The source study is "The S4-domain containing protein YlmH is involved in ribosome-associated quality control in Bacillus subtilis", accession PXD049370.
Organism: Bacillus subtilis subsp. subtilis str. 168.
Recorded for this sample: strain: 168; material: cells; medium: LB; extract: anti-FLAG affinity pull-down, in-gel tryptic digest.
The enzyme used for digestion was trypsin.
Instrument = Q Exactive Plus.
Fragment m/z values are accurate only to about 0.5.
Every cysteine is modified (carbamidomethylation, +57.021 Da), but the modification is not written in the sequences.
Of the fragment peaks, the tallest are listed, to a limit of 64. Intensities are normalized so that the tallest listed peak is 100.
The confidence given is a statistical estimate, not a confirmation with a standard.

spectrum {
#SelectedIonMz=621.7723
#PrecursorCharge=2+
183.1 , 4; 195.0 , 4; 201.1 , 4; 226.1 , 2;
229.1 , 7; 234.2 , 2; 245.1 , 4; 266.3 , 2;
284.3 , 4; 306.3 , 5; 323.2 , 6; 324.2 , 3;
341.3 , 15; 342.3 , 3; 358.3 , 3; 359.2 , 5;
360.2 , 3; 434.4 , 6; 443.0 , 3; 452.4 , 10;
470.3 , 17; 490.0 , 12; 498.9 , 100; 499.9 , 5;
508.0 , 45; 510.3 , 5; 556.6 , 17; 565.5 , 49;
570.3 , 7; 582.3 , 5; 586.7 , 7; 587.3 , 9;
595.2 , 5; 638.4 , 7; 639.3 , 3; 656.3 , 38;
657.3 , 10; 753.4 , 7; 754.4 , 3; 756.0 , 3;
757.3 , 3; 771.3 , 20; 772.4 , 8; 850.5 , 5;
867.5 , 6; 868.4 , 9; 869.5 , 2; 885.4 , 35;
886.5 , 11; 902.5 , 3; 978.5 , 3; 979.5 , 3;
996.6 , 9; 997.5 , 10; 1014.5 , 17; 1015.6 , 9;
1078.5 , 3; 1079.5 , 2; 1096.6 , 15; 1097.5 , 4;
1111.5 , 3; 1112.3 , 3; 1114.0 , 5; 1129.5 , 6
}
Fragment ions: a2 201.1, b2 229.1, y2 284.3, y3-H2O 323.2, y3 341.3, b3 358.3, y4-H2O 452.4, y4 470.3, y8-H2O(2+) 498.9, y8(2+) 508.0, y9(2+) 565.5, b5-NH3 570.3, b5 587.3, y5-H2O 638.4, y5 656.3, y5 iso1 657.3, y6-H2O 753.4, y6 771.3, y6 iso1 772.4, y7-H2O 867.5, y7-NH3 868.4, y7-NH3 iso1 869.5, y7 885.4, y7 iso1 886.5, b7 902.5, y8-H2O 996.6, y8-NH3 997.5, y8 1014.5, y8 iso1 1015.6, b9-H2O 1078.5, b9 1096.6, b9 iso1 1097.5, y9-H2O 1111.5, y9 1129.5
Call: LDENDWEGHK, very high
Explained intensity: 79%
Observed mass: 1241.530 Da